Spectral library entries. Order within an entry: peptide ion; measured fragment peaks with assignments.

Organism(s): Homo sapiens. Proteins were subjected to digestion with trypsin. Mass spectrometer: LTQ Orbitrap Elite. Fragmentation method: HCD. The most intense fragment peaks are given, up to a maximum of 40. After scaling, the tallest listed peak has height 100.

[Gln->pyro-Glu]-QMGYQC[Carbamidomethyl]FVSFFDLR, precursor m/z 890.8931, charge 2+
120.080 18 imm F
129.102 17
136.066 6
136.075 100 imm Y
165.048 5
175.118 31 y1
185.092 8
185.165 6
193.097 33 internal GY-CO
221.092 9 internal GY
235.107 7 internal SF
263.139 35
288.202 43 y2
371.245 8
403.192 11
431.188 5
435.172 26 a4
463.164 9 b4
591.221 7 b5
649.370 6
697.365 7 y5
751.251 8 b6
778.407 8
784.398 44 y6
805.429 6
834.501 7
872.450 16
883.460 22 y7
910.453 6
970.513 6
1030.534 18 y8
1035.544 22
1106.589 7
1183.593 8
1190.571 26 y9
1220.609 7
1299.682 14
1300.650 14
1318.632 7 y10
1349.659 7
Confidence: 99%

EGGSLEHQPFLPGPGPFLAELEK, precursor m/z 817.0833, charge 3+
120.081 64 imm F
127.039 28
129.102 39 y1-H2O
133.085 24
136.076 69
147.113 28 y1
155.081 50 internal PG
175.119 28
185.128 23 internal LA
217.134 35 internal PF-CO
233.129 29
245.128 29 internal PF
266.124 24 internal HQ
309.155 23 internal PGPG
337.157 77
473.766 34 y8++
475.230 27
485.309 36
527.752 23
550.802 77 y10++
579.313 29 y11++
589.317 38 y5
627.840 62 y12++
628.342 67 y12++ 13C
681.429 30
702.398 24 y6
709.328 25
710.305 32 b7
727.339 24
820.355 66 b8-H2O
838.365 100 b8
927.575 29
946.530 39 y8
1003.544 42 y9
1082.482 43 b10
1098.498 31
1100.600 41 y10
1157.608 49 y11
1195.576 42 b11
1254.674 89 y12
Confidence: 99%